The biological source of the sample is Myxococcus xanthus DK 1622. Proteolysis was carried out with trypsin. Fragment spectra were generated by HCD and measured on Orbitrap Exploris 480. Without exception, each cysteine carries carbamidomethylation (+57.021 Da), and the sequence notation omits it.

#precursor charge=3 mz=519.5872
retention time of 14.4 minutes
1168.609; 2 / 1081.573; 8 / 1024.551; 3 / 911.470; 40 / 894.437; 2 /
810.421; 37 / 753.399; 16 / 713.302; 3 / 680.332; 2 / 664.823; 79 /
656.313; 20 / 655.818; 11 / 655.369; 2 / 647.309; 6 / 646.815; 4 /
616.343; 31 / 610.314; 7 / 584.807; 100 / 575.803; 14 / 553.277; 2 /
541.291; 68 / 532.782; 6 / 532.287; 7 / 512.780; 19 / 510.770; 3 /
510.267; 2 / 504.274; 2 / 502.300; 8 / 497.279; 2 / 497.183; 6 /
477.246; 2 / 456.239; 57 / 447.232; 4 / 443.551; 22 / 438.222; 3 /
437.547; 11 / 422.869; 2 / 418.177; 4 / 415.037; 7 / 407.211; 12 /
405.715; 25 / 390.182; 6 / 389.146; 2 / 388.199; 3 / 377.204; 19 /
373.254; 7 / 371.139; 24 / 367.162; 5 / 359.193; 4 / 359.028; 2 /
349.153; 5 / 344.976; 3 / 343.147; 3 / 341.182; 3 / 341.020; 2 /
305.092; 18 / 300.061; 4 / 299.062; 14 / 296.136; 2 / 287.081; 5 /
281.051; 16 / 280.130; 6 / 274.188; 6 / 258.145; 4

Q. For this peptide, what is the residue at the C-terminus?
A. R = arginine.

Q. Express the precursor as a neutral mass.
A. 1555.740 Da, calculated as (m/z − 1.00728) × 3.

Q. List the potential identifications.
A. EVCSGLTGHNEVVR, 0.99

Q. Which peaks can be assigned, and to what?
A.
- y(2) +VR, 274.188
- y(3) +V, 373.254
- y(4) +E, 502.300
- y(5) +N, 616.343
- y(6) +H, 753.399
- y(6)++, 377.204
- y(7) +G, 810.421
- y(7)++, 405.715
- y(8) +T, 911.470
- y(8)++, 456.239
- y(9) +L, 1024.551
- y(9)++, 512.780
- y(10) +G, 1081.573
- y(10)++, 541.291
- y(11) +S, 1168.609
- y(11)++, 584.807
- y(12)++ +C, 664.823
- y(12)+++, 443.551
- b(3) +EVC, 389.146
- y(8)-NH3, 894.437
- y(8)-H2O++, 447.232
- y(10)-H2O++, 532.287
- y(10)-NH3++, 532.782
- y(11)-H2O++, 575.803
- y(12)-H2O++, 655.818
- y(12)-NH3++, 656.313
- b(3)-H2O, 371.139
- internal-SGL, 258.145
- internal-CSG-H2O, 287.081
- internal-TGH, 296.136
- internal-CSG, 305.092
- internal-SGLT, 359.193
- internal-CSGL, 418.177